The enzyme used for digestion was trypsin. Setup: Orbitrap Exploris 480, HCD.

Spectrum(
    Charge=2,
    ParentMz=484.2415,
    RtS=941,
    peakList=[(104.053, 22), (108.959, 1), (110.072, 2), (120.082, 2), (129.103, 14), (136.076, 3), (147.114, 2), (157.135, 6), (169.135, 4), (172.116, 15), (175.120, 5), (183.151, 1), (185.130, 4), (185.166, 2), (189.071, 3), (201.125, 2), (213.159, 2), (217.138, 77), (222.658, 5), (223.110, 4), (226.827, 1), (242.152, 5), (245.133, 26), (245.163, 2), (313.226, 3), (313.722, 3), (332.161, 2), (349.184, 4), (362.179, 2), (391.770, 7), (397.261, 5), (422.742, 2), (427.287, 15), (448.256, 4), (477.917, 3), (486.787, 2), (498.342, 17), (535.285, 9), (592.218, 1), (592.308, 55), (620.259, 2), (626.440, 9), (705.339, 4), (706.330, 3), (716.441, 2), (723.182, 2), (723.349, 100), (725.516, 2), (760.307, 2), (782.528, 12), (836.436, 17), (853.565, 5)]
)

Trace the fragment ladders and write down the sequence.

The precursor has m/z 484.2415 and charge 2+, which gives a neutral mass of 966.468 Da.

The y series goes from the C-terminus, and its starting value is water plus a proton (19.018):
y1 175.120: +156.102 = R
y3 349.184: +174.064 = tentatively A + C, or S + S, order unknown
y4 448.256: +99.072 = V
y5 535.285: +87.029 = S
y6 592.308: +57.023 = G
y7 723.349: +131.041 = M
y8 836.436: +113.087 = L/I
Gap from the last y ion to MH+: 131.04 = M

The b series goes from the N-terminus, and its starting value is a proton (1.007):
b2 245.133: +244.126 = tentatively F + P, or L/I + M, order unknown
b 706.330: +461.197 = an unread stretch
Gap from the last b ion to MH+ - H2O: 243.14 = tentatively D + K, or R + S, order unknown

The complement of y 349.184 lies 87.03 from b 706.330: S
The complement of y 175.120 lies 87.03 from b 706.330: S

This spectrum was matched to MLMGSVSSR, which has a computed mass of 966.463 Da. The masses do not tell L from I, so that choice is not read from the ladders.

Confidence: 99%
What each peak is: {"y7": 723.349, "a2": 217.138, "y6": 592.308, "b2": 245.133, "imm(M)": 104.053, "y8": 836.436, "y5": 535.285, "y1": 175.120, "y4": 448.256, "y3": 349.184, "y7-H2O": 705.339, "internal MG": 189.071, "b7": 706.330, "y3-NH3": 332.161, "y7++": 362.179}
Probably mixed in: IAGVKPLLR (2+), giving b2 185.130, b3 242.152, y4 498.342, y5 626.440, y7 782.528, y8 853.565